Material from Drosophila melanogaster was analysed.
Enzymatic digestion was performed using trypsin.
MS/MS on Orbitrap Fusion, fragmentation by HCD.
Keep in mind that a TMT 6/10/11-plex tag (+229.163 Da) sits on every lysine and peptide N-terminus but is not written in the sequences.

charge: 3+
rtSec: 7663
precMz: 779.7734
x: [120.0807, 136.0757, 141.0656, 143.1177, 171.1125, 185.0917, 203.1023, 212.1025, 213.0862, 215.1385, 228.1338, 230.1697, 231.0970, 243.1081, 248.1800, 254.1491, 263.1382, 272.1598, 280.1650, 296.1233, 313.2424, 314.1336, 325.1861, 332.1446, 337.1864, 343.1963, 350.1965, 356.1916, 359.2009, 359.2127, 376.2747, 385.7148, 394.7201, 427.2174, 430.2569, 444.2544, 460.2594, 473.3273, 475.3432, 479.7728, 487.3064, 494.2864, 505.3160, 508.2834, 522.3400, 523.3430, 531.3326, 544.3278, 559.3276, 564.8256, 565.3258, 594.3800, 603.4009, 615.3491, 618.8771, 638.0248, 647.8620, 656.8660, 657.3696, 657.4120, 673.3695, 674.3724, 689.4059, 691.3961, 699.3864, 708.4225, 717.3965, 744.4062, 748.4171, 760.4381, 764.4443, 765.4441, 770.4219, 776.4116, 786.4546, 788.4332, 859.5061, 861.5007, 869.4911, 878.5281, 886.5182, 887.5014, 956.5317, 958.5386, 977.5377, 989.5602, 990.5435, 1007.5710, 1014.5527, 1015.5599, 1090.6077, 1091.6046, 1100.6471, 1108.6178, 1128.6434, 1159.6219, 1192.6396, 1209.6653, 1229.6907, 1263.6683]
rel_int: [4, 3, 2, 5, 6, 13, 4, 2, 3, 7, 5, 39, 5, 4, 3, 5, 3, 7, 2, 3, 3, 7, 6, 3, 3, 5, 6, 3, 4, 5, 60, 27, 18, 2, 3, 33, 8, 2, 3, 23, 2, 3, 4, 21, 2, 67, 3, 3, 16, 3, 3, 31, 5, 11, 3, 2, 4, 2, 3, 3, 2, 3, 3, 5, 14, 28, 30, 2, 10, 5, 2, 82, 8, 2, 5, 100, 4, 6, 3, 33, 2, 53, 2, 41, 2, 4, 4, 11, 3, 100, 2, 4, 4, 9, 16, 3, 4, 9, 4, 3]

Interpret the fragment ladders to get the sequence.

For precursor m/z 779.7734 and charge 3+: neutral mass 2336.298 Da.

Here is the y series, read from the C-terminus and starting from water plus a proton (19.018):
y1 376.2747: +357.2569 = K(+229.16)
y2 523.3430: +147.0683 = F
y3 594.3800: +71.0370 = A
y4 708.4225: +114.0425 = N
y5 765.4441: +57.0216 = G
y6 878.5281: +113.0840 = L/I
y7 1007.5710: +129.0429 = E
y8 1108.6178: +101.0468 = T
y9 1209.6653: +101.0475 = T
Intact peptide (MH+) less the final y ion: 1127.64 = residues not identified by this step

b series, reading in from the N-terminus, initial value a proton (1.007):
b1 359.2127: +358.2054 = E with the terminal +229.16
b2 460.2594: +101.0467 = T
b3 559.3276: +99.0682 = V
b5 717.3965: +158.0689 = possibly A + S, or G + T (order not shown)
b6 788.4332: +71.0367 = A
b7 887.5014: +99.0682 = V
b8 958.5386: +71.0372 = A
b9 1015.5599: +57.0213 = G
b10 1128.6434: +113.0835 = L/I
b11 1229.6907: +101.0473 = T

Sequence with mass gaps: ETV[158.0689]AVAGLTTELGNAFK. Mass does not tell L from I, so L stands for either.

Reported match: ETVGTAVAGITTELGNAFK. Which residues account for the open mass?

The gap of 158.0689 is GT, calculated 158.069.
Peptide mass: 2336.299 Da (calculated).

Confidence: 99%
What each peak is: y(1) 376.2747 | y(2) 523.3430 | y(3) 594.3800 | y(4) 708.4225 | y(5) 765.4441 | y(6) 878.5281 | y(7) 1007.5710 | y(8) 1108.6178 | y(9) 1209.6653 | b(1) 359.2127 | b(2) 460.2594 | b(3) 559.3276 | b(5) 717.3965 | b(6) 788.4332 | b(7) 887.5014 | b(8) 958.5386 | b(9) 1015.5599 | b(10) 1128.6434 | b(11) 1229.6907 | y(4)-NH3 691.3961 | y(5)-NH3 748.4171 | y(7)-H2O 989.5602 | y(7)-NH3 990.5435 | y(8)-H2O 1090.6077 | y(9)-NH3 1192.6396 | b(5)-H2O 699.3864 | b(6)-H2O 770.4219 | b(7)-H2O 869.4911 | a(3) 531.3326 | a(5) 689.4059 | a(6) 760.4381 | a(7) 859.5061 | a(10) 1100.6471 | AV-CO internal 143.1177 | AV internal 171.1125 | TT-H2O internal 185.0917 | TT internal 203.1023 | TE-H2O internal 213.0862 | IT internal 215.1385 | VAG internal 228.1338 | TE internal 231.0970 | GNA internal 243.1081 | TAV-H2O internal 254.1491 | TAV internal 272.1598 | TTE-H2O internal 314.1336 | TTE internal 332.1446 | TAVA internal 343.1963 | LGNA internal 356.1916 | immonium F 120.0807 | cleaved tag 230.1697